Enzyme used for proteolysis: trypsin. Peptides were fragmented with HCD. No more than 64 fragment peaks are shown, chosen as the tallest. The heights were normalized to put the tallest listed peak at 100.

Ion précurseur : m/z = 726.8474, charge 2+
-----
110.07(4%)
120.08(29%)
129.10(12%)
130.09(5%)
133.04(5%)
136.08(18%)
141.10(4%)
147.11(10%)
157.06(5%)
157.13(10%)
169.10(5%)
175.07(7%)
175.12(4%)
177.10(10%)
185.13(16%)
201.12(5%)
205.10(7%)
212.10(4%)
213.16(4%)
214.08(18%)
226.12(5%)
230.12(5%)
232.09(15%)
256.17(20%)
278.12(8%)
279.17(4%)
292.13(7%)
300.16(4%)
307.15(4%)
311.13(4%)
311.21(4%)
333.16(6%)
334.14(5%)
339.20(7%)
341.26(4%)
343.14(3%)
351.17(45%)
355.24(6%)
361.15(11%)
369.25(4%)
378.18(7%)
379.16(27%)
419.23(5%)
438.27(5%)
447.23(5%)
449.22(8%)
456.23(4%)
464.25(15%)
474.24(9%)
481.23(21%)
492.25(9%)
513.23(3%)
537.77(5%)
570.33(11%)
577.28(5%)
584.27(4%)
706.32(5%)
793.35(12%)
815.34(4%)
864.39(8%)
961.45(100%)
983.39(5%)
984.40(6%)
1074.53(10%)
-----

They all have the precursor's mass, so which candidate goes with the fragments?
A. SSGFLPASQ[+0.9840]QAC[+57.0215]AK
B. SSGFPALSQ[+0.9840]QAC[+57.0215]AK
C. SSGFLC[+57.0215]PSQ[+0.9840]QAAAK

A.

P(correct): 95%
Not ruled out: SSGFLPASQQ[+0.9840]AC[+57.0215]AK (confidence 5%)
Fragment ions, assuming the first:
147.11,y(1)
378.18,y(3)
449.22,y(4)
577.28,y(5)
706.32,y(6)
793.35,y(7)
864.39,y(8)
961.45,y(9)
481.23,y(9)++
1074.53,y(10)
537.77,y(10)++
175.07,b(2)
232.09,b(3)
379.16,b(4)
492.25,b(5)
129.10,y(1)-H2O
130.09,y(1)-NH3
201.12,y(2)-NH3
157.06,b(2)-H2O
214.08,b(3)-H2O
361.15,b(4)-H2O
474.24,b(5)-H2O
351.17,a(4)
464.25,a(5)
141.10,int(PA-CO)
169.10,int(PA)
177.10,int(GF-CO)
205.10,int(GF)
292.13,int(SGF)
513.23,int(PASQ[+0.9840]Q)
584.27,int(PASQ[+0.9840]QA)
120.08,imm. F
133.04,imm. C(cam)